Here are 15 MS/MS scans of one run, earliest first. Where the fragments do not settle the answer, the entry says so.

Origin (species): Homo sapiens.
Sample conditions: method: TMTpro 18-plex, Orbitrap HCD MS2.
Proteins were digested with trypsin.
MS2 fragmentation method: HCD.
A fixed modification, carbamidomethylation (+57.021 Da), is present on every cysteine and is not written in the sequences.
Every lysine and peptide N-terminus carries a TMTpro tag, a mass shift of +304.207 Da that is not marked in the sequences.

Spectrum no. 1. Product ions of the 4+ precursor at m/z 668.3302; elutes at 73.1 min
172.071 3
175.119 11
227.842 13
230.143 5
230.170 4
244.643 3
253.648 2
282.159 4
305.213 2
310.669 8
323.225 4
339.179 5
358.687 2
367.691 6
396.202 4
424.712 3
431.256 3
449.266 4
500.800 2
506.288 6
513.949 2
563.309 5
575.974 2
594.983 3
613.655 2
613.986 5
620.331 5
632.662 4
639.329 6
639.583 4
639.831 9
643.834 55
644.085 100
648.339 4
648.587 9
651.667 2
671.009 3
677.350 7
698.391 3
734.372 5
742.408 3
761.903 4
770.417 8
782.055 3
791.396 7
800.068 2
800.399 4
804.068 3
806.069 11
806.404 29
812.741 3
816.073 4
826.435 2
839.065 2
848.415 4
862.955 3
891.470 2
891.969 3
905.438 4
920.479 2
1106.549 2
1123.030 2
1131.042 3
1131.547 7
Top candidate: GSGGGGGGGGQGSTNYGKS(ph)QRR - high, 85% / GSGGGGGGGGQGST(ph)NYGKSQRR - very low, 10%
Error: +0.0 ppm
Species: Homo sapiens
Peak labels (best match): 644.085: prec-H3PO4++++ isotope; 643.834: prec-H3PO4++++; 175.119: y1; 639.831: y7++; 770.417: y11-H3PO4++; 791.396: b8; 677.350: b6; 506.288: b3; 734.372: b7; 620.331: b5; 563.309: b4; 230.143: y3++; 848.415: b9; 905.438: b10; 449.266: b2; 862.955: y13-H3PO4++; 431.256: b2-H2O; 172.071: int. GGG; 891.969: y14-H3PO4++ isotope; 698.391: y9-H3PO4++; 891.470: y14-H3PO4++; 305.213: tag ion

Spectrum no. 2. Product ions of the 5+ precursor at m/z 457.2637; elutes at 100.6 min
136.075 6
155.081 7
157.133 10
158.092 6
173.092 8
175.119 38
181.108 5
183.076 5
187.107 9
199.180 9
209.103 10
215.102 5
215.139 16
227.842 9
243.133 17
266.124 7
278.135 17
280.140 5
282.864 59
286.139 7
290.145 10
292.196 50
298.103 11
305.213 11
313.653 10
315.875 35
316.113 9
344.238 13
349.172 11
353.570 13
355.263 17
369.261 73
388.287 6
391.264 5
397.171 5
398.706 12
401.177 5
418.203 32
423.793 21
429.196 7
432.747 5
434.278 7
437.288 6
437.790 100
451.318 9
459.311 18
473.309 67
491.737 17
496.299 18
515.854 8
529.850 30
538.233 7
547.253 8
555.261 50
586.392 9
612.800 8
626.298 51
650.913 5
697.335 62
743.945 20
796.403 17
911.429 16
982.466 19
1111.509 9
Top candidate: KHALLEADVAAHQDR - very high, 99%
Error: +1.4 ppm
Species: Homo sapiens
Peak labels: 437.790: b2++; 369.261: b1++; 473.309: b3++; 697.335: y6; 626.298: y5; 555.261: y4; 292.196: b2+++; 175.119: y1; 315.875: b3+++; 418.203: y3; 529.850: b4++; 743.945: b8++; 982.466: y9; 496.299: b8+++; 278.135: y4++; 243.133: int. LE; 796.403: y7; 491.737: y9++; 911.429: y8; 215.139: int. LE-CO; 353.570: b4+++; 398.706: y7++; 349.172: y6++; 305.213: tag ion; 298.103: int. EAD-H2O; 209.103: int. HA; 313.653: y5++; 290.145: y2; 187.107: int. DV-CO; 316.113: int. EAD; 1111.509: y10; 586.392: b5++; 547.253: y10-H2O++; 612.800: y11++; 429.196: int. LEAD; 434.278: b6+++; 538.233: y4-NH3; 266.124: int. HQ; 286.139: int. ADV; 158.092: y1-NH3; 401.177: y3-NH3; 650.913: b6++; 181.108: int. HA-CO; 215.102: int. DV; 391.264: b5+++; 280.140: int. AAH

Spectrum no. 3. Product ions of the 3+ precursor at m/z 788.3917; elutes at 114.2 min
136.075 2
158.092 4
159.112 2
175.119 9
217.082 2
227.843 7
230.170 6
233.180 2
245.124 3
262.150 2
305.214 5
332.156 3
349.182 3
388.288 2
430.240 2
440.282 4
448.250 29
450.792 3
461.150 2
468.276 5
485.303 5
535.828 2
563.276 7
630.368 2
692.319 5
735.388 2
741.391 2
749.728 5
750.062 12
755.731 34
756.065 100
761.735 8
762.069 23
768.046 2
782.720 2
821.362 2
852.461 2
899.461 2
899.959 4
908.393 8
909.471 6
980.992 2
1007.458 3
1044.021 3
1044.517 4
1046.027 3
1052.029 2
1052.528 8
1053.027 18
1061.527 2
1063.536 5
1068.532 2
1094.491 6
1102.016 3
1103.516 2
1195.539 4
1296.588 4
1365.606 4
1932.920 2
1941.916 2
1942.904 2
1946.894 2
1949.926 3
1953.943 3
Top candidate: YKS(ph)TTSVSEEDVSSR - very high, 99%
Error: -0.8 ppm
Species: Homo sapiens
Peak labels: 755.731: prec-H3PO4+++; 448.250: y4; 175.119: y1; 908.393: y8; 563.276: y5; 1094.491: y10; 909.471: b11-H3PO4++; 305.214: tag ion; 468.276: b1; 485.303: b3-H3PO4++; 692.319: y6; 1296.588: y12; 158.092: y1-NH3; 440.282: a1; 1365.606: y13-H3PO4; 1195.539: y11; 1007.458: y9; 245.124: y2-NH3; 349.182: y3; 450.792: b2++; 332.156: y3-NH3; 782.720: prec-NH3+++; 535.828: b4-H3PO4++; 461.150: int. SEED; 262.150: y2; 821.362: y7; 430.240: y4-H2O; 136.075: immonium Y; 899.461: y14-H3PO4++

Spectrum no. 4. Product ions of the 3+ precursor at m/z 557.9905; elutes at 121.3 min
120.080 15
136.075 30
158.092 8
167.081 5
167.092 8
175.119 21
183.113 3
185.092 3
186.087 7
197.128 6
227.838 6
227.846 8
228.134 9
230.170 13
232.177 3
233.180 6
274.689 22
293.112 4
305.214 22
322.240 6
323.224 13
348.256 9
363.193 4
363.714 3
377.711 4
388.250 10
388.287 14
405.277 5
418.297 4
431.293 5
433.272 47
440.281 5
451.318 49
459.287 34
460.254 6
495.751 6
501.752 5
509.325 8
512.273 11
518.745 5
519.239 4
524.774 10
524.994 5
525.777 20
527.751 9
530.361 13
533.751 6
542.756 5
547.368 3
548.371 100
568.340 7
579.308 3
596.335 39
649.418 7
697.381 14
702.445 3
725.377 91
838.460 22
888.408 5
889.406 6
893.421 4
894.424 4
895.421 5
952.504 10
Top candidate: QYEINATPK - very high, 99%
Error: +0.5 ppm
Species: Homo sapiens
Peak labels: 548.371: y2; 725.377: b3; 451.318: y1; 433.272: b1; 596.335: b2; 136.075: immonium Y; 838.460: b4; 305.214: tag ion; 274.689: y2++; 697.381: a3; 530.361: y2-H2O; 952.504: b5; 228.134: int. IN; 158.092: int. NA-CO; 568.340: a2; 649.418: y3; 186.087: int. NA; 405.277: a1; 293.112: int. YE; 579.308: b2-NH3; 702.445: y4-H2O

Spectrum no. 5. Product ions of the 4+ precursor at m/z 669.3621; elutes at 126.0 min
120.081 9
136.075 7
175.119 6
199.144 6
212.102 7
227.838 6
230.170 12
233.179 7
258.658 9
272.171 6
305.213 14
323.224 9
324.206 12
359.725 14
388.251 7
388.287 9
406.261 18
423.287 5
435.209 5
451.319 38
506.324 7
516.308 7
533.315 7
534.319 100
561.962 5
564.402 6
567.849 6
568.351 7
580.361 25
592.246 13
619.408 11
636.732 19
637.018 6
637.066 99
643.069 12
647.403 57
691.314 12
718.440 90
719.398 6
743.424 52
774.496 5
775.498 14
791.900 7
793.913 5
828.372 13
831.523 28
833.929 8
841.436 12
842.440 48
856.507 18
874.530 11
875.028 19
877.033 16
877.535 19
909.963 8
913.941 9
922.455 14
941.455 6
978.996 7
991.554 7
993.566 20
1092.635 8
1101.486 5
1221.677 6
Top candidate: TQIAICPNNHEVHIYEK - very high, 99%
Error: -0.0 ppm
Species: Homo sapiens
Peak labels: 534.319: b2; 718.440: b4; 647.403: b3; 743.424: y3; 842.440: y11++; 451.319: y1; 831.523: b5; 580.361: y2; 993.566: y5; 406.261: b1; 856.507: y4; 922.455: y12++; 305.213: tag ion; 592.246: int. PNNHE; 691.314: int. PNNHEV; 841.436: b12++; 619.408: a3; 913.941: y12-NH3++; 1092.635: y6; 909.963: b13++; 833.929: y11-NH3++; 791.900: b11++; 212.102: int. PN; 978.996: y13++; 516.308: b2-H2O; 991.554: b6; 136.075: immonium Y; 506.324: a2; 1221.677: y7; 793.913: y10++; 561.962: y11+++

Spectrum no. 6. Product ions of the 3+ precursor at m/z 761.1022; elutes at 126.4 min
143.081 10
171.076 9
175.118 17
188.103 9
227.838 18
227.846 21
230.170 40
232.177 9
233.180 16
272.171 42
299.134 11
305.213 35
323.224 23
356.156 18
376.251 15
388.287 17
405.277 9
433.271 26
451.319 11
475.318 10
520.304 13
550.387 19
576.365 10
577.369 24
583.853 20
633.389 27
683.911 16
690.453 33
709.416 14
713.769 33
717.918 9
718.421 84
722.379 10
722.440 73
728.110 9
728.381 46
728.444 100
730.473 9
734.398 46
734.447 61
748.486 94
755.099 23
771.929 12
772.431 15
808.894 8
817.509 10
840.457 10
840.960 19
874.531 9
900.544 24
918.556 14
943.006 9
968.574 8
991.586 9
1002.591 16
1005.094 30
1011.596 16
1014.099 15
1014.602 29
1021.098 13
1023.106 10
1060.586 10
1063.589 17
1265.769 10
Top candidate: QSVDKVTS(ph)PTKV - very high, 98%
Error: -2.8 ppm
Species: Homo sapiens
Peak labels: 728.444: prec-H3PO4+++; 748.486: y4; 718.421: b8-H3PO4++; 734.398: b4; 305.213: tag ion; 633.389: b6++; 433.271: b1; 755.099: prec-H2O+++; 583.853: b5++; 550.387: y2; 683.911: b7++; 918.556: y6-H3PO4; 520.304: b2; 817.509: y5-H3PO4; 1265.769: b6; 730.473: y4-H2O; 405.277: a1

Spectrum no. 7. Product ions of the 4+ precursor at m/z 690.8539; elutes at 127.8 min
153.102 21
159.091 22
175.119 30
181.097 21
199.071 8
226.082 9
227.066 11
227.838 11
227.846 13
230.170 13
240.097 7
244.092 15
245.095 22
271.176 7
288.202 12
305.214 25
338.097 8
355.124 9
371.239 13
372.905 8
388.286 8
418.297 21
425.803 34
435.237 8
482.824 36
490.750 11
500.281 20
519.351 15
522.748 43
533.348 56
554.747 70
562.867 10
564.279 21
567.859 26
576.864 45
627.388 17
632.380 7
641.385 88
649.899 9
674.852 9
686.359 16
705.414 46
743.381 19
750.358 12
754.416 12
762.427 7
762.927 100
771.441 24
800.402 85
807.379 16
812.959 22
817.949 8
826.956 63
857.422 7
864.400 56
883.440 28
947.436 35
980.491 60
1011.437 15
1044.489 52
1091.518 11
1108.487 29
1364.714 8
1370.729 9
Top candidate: LKNTSEQDQPM(ox)GGWEM(ox)IR - very high, 99%
Error: -0.1 ppm
Species: Homo sapiens
Peak labels: 762.927: b8++; 641.385: b6++; 800.402: y7-CH4SO; 554.747: y9++; 826.956: b9++; 533.348: b4++; 864.400: y7; 1044.489: y9-CH4SO; 705.414: b7++; 576.864: b5++; 522.748: y9-CH4SO++; 482.824: b3++; 947.436: y8-CH4SO; 425.803: b2++; 175.119: y1; 1108.487: y9; 567.859: b5-H2O++; 305.214: tag ion; 245.095: int. PM(ox); 159.091: immonium W; 418.297: b1; 564.279: y4; 500.281: y4-CH4SO; 743.381: y6-CH4SO; 686.359: y5-CH4SO; 807.379: y6; 1011.437: y8; 244.092: int. QD; 371.239: y3-CH4SO; 754.416: b8-NH3++; 288.202: y2; 750.358: y5; 674.852: prec-CH4SO++++; 817.949: b9-H2O++; 435.237: y3; 271.176: y2-NH3; 632.380: b6-H2O++

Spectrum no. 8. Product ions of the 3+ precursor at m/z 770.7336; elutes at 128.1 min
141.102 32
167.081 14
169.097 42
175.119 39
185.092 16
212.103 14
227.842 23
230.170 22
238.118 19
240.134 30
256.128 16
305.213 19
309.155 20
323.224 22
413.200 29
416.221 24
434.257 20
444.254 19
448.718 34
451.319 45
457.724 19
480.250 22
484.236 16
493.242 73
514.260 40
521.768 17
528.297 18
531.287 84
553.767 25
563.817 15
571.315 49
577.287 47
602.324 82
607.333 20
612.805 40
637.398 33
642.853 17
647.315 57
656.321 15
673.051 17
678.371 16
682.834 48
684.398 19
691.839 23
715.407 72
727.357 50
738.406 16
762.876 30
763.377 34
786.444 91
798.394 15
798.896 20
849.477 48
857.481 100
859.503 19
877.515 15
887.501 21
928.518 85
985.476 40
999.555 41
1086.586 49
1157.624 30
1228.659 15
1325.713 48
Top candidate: RSGAS(ph)AAPAASAAAALAPSATR - high, 85% / RS(ph)GASAAPAASAAAALAPSATR - very low, 15%
Error: -1.0 ppm
Species: Homo sapiens
Peak labels (best match): 857.481: y9; 786.444: y8; 928.518: y10; 531.287: y5; 602.324: y6; 493.242: b7++; 715.407: y7; 647.315: b11-H2O++; 727.357: b13++; 1086.586: y12; 1325.713: y15; 682.834: b12-H2O++; 577.287: b9++; 169.097: int. AP; 999.555: y11; 514.260: y5-NH3; 612.805: b10++; 985.476: b7; 175.119: y1; 763.377: b14++ isotope; 448.718: b6-H2O++; 141.102: int. AP-CO; 240.134: int. AAP; 1157.624: y13; 762.876: b14++; 413.200: b5-H2O++; 416.221: y4-H2O; 691.839: b12++; 887.501: b7-H3PO4; 607.333: b11-H3PO4++; 798.896: b15++ isotope; 444.254: b7-H3PO4++; 457.724: b6++; 305.213: tag ion; 238.118: int. APS-H2O; 528.297: b9-H3PO4++; 642.853: b12-H3PO4++; 185.092: int. PS; 256.128: int. APS; 678.371: b13-H3PO4++; 484.236: b7-H2O++; 563.817: b10-H3PO4++; 1228.659: y14; 798.394: b15++; 656.321: b11++; 167.081: int. PS-H2O

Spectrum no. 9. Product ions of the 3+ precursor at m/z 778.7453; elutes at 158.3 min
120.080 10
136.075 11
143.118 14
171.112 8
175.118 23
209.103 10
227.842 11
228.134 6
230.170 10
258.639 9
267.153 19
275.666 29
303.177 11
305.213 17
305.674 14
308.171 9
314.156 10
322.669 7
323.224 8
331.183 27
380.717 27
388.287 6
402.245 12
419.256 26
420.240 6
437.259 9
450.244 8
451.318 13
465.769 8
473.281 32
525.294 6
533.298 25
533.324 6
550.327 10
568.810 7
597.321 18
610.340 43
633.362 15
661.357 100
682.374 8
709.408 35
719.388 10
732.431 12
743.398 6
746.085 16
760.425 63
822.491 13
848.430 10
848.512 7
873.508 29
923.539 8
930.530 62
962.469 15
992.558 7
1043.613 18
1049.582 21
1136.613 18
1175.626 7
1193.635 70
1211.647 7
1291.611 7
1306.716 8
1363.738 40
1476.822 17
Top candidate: NNQVLGIGSGS(ph)TIVHAVQR - high, 95%
Error: -1.6 ppm
Species: Homo sapiens
Peak labels: 661.357: b3; 1193.635: y12-H3PO4; 760.425: b4; 930.530: b6; 610.340: y5; 1363.738: y14-H3PO4; 709.408: y6; 473.281: y4; 873.508: b5; 419.256: b1; 533.298: b2; 175.118: y1; 1049.582: y10-H3PO4; 1136.613: y11-H3PO4; 1043.613: b7; 597.321: y12-H3PO4++; 1476.822: y15-H3PO4; 305.213: tag ion; 746.085: prec-H3PO4+++; 633.362: a3; 305.674: y5++; 143.118: int. LG-CO; 822.491: y7; 732.431: a4; 402.245: y3; 303.177: y2; 209.103: int. HA; 308.171: int. VHA; 1306.716: y13-H3PO4; 682.374: y14-H3PO4++; 923.539: y8; 171.112: int. LG; 1291.611: y12; 568.810: y11-H3PO4++; 992.558: y9-H3PO4; 743.398: b4-NH3; 228.134: int. QV; 525.294: y10-H3PO4++

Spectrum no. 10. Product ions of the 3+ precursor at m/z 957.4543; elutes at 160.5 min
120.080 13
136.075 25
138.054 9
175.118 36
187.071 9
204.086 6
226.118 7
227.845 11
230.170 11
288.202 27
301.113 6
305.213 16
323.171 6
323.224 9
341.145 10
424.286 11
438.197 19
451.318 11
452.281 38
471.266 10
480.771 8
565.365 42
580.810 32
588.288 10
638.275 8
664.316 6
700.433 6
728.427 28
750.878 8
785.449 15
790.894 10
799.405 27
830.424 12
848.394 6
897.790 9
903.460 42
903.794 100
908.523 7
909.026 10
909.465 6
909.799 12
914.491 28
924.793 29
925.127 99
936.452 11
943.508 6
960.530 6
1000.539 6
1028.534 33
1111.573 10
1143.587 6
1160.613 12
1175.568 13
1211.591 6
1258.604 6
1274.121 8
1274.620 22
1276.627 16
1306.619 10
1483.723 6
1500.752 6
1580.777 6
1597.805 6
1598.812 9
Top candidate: FLYGENM(ox)PPQDAEIGYRNS(ph)LR - very high, 99%
Error: -0.7 ppm
Species: Homo sapiens
Peak labels: 565.365: b2; 452.281: b1; 175.118: y1; 1028.534: b6; 580.810: y10-H3PO4++; 924.793: prec-H3PO4+++; 728.427: b3; 914.491: b5; 799.405: y14-H3PO4++; 288.202: y2; 136.075: immonium Y; 438.197: int. PPQD; 305.213: tag ion; 785.449: b4; 120.080: immonium F; 1175.568: b7; 1160.613: y10-H3PO4; 424.286: a1; 1111.573: b7-CH4SO; 341.145: int. PQD; 471.266: y4-H3PO4; 1598.812: y14-H3PO4 isotope; 187.071: int. GE; 638.275: int. PPQDAE; 750.878: y13-H3PO4++; 480.771: y8-H3PO4++; 226.118: int. PQ; 848.394: y14++; 700.433: a3; 323.171: int. PPQ; 1000.539: a6; 301.113: int. GEN; 1500.752: y13-H3PO4; 960.530: y8-H3PO4; 1597.805: y14-H3PO4

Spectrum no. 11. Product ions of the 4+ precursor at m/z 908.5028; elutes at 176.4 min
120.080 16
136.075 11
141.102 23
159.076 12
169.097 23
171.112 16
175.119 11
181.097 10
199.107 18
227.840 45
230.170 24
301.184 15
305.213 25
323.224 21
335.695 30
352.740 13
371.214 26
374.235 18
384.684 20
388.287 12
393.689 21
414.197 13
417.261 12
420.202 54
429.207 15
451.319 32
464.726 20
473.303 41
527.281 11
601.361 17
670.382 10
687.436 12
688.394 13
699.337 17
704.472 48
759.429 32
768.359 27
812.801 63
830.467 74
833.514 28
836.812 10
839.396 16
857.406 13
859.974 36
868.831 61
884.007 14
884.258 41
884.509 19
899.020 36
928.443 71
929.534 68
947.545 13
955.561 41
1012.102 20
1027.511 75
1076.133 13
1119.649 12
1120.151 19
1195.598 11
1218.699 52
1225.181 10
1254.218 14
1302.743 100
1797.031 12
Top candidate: S(ph)VQSAAVPAPTSQLLSSLEKDEPRK - very high, 99%
Error: -0.8 ppm
Species: Homo sapiens
Peak labels: 1302.743: y18++; 1027.511: b7; 830.467: b6-H3PO4; 928.443: b6; 929.534: b7-H3PO4; 812.801: y16+++; 868.831: y18+++; 1218.699: y16++; 704.472: y3; 955.561: y11++; 473.303: b2-H3PO4; 884.258: prec-H3PO4++++ isotope; 899.020: y10++; 759.429: b5-H3PO4; 451.319: y1; 833.514: y4; 768.359: b4-H2O; 305.213: tag ion; 169.097: int. PA; 141.102: int. PA-CO; 1012.102: y12++; 884.509: prec-H3PO4++++ 2nd isotope; 1120.151: y14++ isotope; 199.107: int. PT; 601.361: b3-H3PO4; 699.337: b3; 839.396: b5-H2O; 171.112: int. AV; 884.007: prec-H3PO4++++; 1254.218: y17++; 857.406: b5; 688.394: b4-H3PO4; 1076.133: y13++; 352.740: y3++; 414.197: int. PTSQ; 159.076: int. SA; 1119.649: y14++; 417.261: y4++; 1797.031: y10; 527.281: int. PTSQL; 1195.598: b9; 181.097: int. PT-H2O

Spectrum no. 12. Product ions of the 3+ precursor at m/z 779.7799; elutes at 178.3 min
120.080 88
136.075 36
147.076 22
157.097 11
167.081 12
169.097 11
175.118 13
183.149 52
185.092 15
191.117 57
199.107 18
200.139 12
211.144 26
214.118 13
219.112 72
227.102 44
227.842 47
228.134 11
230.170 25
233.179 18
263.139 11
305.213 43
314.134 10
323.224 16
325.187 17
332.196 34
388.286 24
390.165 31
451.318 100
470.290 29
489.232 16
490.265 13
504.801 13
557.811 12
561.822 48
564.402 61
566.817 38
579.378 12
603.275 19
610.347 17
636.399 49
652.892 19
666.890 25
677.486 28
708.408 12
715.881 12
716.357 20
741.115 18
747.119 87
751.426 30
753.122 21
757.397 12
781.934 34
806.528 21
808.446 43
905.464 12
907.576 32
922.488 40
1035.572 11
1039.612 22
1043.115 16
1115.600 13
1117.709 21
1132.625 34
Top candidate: KSDS(ph)NPLTEILK - very high, 98%
Error: +0.2 ppm
Species: Homo sapiens
Peak labels: 451.318: y1; 747.119: prec-H3PO4+++; 564.402: y2; 561.822: b5-H3PO4++; 305.213: tag ion; 781.934: b9-H3PO4++; 907.576: y5; 470.290: b3++; 677.486: y3; 666.890: b7-H3PO4++; 1117.709: y7; 806.528: y4; 325.187: int. NPL; 610.347: b6-H3PO4++; 504.801: b4-H3PO4++; 757.397: y10++; 715.881: b7++; 708.408: y10-H3PO4++

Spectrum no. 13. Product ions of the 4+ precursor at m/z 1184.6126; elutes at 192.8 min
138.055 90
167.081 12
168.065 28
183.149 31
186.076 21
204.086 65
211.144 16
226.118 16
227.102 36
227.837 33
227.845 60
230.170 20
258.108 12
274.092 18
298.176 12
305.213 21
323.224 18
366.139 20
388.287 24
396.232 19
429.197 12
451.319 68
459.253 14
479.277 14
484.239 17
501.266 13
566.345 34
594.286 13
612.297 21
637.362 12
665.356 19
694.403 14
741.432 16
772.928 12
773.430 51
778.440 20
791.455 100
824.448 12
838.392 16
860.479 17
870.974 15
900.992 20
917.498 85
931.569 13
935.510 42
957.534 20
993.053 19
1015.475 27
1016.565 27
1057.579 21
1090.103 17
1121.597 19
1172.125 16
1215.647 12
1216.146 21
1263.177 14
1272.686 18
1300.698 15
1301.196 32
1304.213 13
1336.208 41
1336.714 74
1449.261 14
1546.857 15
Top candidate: SSWLM(ox)TSKPSALAQETSLGAPEPLSGEQLVGS(ph)PQDK - very high, 99%
Error: -1.5 ppm
Species: Homo sapiens
Peak labels: 791.455: y4; 917.498: y6-H3PO4; 1336.714: b20++ isotope; 451.319: y1; 773.430: b8++; 1336.208: b20++; 227.102: int. PE; 566.345: y2; 1301.196: b19++ isotope; 183.149: int. PL-CO; 1015.475: y6; 1016.565: y7-H3PO4; 612.297: int. PLSGEQ; 1216.146: b17++ isotope; 305.213: tag ion; 957.534: b12++; 778.440: b4; 900.992: b11++; 993.053: b13++; 396.232: y4++; 1121.597: b15++; 665.356: b3; 484.239: int. PLSGE; 860.479: y5-H3PO4; 211.144: int. PL; 226.118: int. PQ; 1172.125: b16++; 870.974: y14-H3PO4++; 1300.698: b19++; 1449.261: b22++; 459.253: y6-H3PO4++; 694.403: y3; 479.277: b2; 1263.177: b18-H2O++; 258.108: int. QE; 298.176: int. PLS; 1215.647: b17++; 637.362: a3

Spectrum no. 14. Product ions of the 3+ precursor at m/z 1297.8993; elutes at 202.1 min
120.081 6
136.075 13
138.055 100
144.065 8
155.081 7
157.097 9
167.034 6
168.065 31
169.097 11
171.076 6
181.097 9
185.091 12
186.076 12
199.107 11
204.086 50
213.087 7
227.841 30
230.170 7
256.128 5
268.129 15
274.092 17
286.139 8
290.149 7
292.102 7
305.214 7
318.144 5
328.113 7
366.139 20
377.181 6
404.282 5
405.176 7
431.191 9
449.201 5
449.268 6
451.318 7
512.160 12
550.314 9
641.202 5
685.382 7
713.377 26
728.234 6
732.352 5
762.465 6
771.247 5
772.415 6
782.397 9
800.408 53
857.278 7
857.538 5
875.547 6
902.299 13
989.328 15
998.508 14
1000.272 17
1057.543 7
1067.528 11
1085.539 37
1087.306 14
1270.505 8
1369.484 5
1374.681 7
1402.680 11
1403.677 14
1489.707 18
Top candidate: GSTYSPTSPGYSPTSPTYSLTSPAISPDDS(ph)DEEN - high, 85% / none of these - very low, 15%
Error: +0.4 ppm
Species: Homo sapiens
Peak labels: 800.408: b5; 1085.539: b8; 713.377: b4; 1489.707: b12; 1000.272: y8; 989.328: y9-H3PO4; 268.129: int. SPT-H2O; 1403.677: b11 isotope; 998.508: b7; 1087.306: y9; 136.075: immonium Y; 902.299: y8-H3PO4; 1402.680: b11; 1067.528: b8-H2O; 782.397: b5-H2O; 550.314: b3; 286.139: int. SPT; 1270.505: y12-H3PO4; 328.113: int. PDD; 405.176: int. SPGY; 305.214: tag ion; 685.382: a4; 1374.681: a11; 1057.543: a8; 449.268: b2; 772.415: a5; 256.128: int. SPA; 449.201: int. TYSP; 318.144: int. PGY

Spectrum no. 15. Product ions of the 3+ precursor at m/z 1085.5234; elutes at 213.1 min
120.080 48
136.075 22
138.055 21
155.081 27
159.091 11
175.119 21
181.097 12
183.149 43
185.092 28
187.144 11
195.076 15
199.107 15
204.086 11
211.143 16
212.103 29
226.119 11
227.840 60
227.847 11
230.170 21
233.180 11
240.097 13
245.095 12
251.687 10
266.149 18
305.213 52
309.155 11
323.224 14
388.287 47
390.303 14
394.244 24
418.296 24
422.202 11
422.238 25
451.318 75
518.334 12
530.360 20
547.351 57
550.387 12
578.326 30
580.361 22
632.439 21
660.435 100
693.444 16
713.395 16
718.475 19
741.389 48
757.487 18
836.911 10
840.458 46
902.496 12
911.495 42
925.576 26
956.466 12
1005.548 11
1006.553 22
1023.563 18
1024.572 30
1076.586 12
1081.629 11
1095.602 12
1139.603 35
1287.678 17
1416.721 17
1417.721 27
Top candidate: LCYVALDFEQEM(ox)ATAASSSS(ph)LEK - very low, 35% / LCYVALDFEQEM(ox)ATAASSS(ph)SLEK - very low, 25% / LCYVALDFEQEM(ox)ATAAS(ph)SSSLEK - very low, 20% / LCYVALDFEQEM(ox)ATAASS(ph)SSLEK - very low, 20%
Peak labels (best match): 451.318: y1; 305.213: tag ion; 120.080: immonium F; 741.389: b3; 840.458: b4; 911.495: b5; 1139.603: b7; 1024.572: b6; 578.326: b2; 418.296: b1; 136.075: immonium Y; 580.361: y2; 1023.563: y7-H3PO4; 713.395: a3; 693.444: y3; 390.303: a1